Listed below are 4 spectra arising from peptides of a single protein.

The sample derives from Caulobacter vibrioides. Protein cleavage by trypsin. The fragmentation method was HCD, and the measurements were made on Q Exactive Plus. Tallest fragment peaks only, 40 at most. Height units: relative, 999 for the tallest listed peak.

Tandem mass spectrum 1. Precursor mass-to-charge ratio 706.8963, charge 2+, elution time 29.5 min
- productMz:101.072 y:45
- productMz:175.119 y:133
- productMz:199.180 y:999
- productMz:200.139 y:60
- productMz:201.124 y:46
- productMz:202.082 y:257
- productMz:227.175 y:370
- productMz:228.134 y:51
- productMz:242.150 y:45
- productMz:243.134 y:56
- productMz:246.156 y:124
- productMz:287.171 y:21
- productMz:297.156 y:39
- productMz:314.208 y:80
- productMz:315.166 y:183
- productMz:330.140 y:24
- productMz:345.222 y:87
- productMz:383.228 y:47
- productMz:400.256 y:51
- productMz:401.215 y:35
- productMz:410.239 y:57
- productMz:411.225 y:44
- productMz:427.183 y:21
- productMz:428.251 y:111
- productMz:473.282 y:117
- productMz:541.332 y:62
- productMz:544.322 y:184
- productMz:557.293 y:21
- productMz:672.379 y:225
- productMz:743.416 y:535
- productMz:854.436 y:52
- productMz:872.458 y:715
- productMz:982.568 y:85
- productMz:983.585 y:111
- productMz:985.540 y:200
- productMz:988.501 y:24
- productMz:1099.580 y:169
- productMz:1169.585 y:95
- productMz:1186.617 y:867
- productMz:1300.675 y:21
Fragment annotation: y1 = 175.119, y2 = 246.156, y3 = 345.222, y4 = 473.282, y5 = 544.322, y6 = 672.379, y7 = 743.416, y8 = 872.458, y9 = 985.540, y10 = 1099.580, y11 = 1186.617, b2 = 227.175, b3 = 314.208, b4 = 428.251, b5 = 541.332, y11-NH3 = 1169.585, b4-H2O = 410.239, b4-NH3 = 411.225, a2 = 199.180, a4 = 400.256, internal NL-CO = 200.139, internal IS = 201.124, internal SN = 202.082, internal NL = 228.134, internal LE = 243.134, internal ISN-H2O = 297.156, internal ISN = 315.166, Q immonium = 101.072
Possible peptides:
1. IISNLEAQAQVAR - secure, 99%

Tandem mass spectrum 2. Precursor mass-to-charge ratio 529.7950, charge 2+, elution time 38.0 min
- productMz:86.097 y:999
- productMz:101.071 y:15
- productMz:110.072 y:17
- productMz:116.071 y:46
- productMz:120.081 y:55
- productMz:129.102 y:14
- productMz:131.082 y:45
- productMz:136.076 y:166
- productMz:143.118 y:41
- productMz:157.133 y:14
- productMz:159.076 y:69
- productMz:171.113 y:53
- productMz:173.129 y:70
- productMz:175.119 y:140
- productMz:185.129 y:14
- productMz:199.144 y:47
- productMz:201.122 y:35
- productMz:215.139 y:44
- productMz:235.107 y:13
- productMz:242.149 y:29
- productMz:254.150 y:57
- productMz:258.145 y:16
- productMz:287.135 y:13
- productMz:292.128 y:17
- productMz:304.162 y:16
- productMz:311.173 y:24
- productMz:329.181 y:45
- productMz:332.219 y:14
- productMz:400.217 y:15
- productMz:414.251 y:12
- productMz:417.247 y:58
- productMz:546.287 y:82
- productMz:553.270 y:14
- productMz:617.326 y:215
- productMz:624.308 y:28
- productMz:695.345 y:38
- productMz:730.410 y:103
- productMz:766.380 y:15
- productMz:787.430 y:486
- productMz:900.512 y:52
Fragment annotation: y1 = 175.119, y2 = 304.162, y3 = 417.247, y4 = 546.287, y5 = 617.326, y6 = 730.410, y7 = 787.430, y8 = 900.512, b2 = 159.076, b4 = 329.181, y2-NH3 = 287.135, y3-NH3 = 400.217, b3-H2O = 254.150, b4-H2O = 311.173, a2 = 131.082, internal IG-CO = 143.118, internal LA-CO = 157.133, internal IG = 171.113, internal SI-CO = 173.129, internal LA = 185.129, internal SI = 201.122, internal GLA = 242.149, internal SIG = 258.145, L/I immonium = 86.097
Possible peptides:
1. ASIGLAELER - secure, 99%

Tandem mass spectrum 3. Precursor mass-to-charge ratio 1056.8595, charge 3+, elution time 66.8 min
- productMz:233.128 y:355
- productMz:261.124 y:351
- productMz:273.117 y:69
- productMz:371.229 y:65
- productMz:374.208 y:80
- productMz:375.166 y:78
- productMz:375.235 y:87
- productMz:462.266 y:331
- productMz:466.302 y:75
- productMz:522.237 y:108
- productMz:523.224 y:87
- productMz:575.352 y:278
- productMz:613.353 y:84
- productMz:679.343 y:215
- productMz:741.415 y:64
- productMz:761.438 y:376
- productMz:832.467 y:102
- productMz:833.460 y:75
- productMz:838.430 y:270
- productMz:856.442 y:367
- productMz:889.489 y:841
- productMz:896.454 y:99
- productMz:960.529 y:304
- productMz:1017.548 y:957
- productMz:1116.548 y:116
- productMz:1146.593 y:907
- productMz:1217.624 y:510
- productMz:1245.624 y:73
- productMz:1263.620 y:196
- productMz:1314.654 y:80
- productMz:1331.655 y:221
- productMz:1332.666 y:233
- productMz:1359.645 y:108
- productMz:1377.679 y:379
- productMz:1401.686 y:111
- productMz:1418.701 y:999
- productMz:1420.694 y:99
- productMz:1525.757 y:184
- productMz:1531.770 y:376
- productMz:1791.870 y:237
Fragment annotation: y3 = 375.235, y4 = 462.266, y5 = 575.352, y6 = 761.438, y7 = 832.467, y8 = 889.489, y9 = 960.529, y10 = 1017.548, y11 = 1146.593, y12 = 1217.624, y13 = 1331.655, y14 = 1418.701, y15 = 1531.770, y17(2+) = 896.454, b3 = 371.229, b5 = 613.353, b6 = 741.415, b7 = 856.442, b9 = 1116.548, b10 = 1263.620, b11 = 1377.679, y13-NH3 = 1314.654, y14-NH3 = 1401.686, b4-H2O = 466.302, b7-H2O = 838.430, b10-H2O = 1245.624, b11-H2O = 1359.645, internal PY-CO = 233.128, internal PY = 261.124, internal SNA = 273.117, internal PYL = 374.208, internal NPY = 375.166, internal PYFN = 522.237, y13 13C = 1332.666
Possible peptides:
1. ELKLEQDPYFNPYLSNAEGAGAWLSTVR - secure, 99%

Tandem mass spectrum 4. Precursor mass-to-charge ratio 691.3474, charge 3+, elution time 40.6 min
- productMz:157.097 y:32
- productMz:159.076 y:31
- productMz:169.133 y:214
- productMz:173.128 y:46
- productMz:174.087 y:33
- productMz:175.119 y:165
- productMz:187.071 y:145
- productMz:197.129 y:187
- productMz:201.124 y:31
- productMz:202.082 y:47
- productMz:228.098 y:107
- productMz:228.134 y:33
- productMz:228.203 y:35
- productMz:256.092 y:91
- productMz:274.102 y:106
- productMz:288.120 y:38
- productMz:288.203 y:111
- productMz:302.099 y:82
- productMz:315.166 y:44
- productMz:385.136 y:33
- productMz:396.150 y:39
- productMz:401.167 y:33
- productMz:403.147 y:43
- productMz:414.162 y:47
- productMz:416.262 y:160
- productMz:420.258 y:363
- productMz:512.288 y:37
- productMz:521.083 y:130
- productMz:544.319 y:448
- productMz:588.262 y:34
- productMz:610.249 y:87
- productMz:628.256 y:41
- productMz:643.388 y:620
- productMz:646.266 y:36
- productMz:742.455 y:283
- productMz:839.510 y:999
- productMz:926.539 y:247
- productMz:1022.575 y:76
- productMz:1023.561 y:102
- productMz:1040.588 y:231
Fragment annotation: y1 = 175.119, y2 = 288.203, y3 = 416.262, y4 = 544.319, y5 = 643.388, y6 = 742.455, y7 = 839.510, y7(2+) = 420.258, y8 = 926.539, y9 = 1040.588, b7 = 646.266, y9-H2O = 1022.575, y9-NH3 = 1023.561, b3-H2O = 228.098, b5-H2O = 414.162, b7-H2O = 628.256, internal VG = 157.097, internal TG = 159.076, internal PV-CO = 169.133, internal SL-CO = 173.128, internal NS-CO = 174.087, internal GE = 187.071, internal PV = 197.129, internal SL = 201.124, internal NS = 202.082, internal LN = 228.134, internal GES-H2O = 256.092, internal GES = 274.102, internal TGE = 288.120, internal GED = 302.099, internal SLN = 315.166, internal GEDV = 401.167, internal TGED = 403.147
Possible peptides:
1. GSTGEDVGESLNSPVVQQLR - secure, 99%

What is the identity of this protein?
non-specific protein-tyrosine kinase (CCNA_00163, A0A0H3C4L4).

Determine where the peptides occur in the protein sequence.
ELKLEQDPYFNPYLSNAEGAGAWLSTVR (110-137), GSTGEDVGESLNSPVVQQLR (290-309), IISNLEAQAQVAR (354-366), ASIGLAELER (389-398).

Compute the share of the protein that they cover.
71 of 739 residues, which is 10%.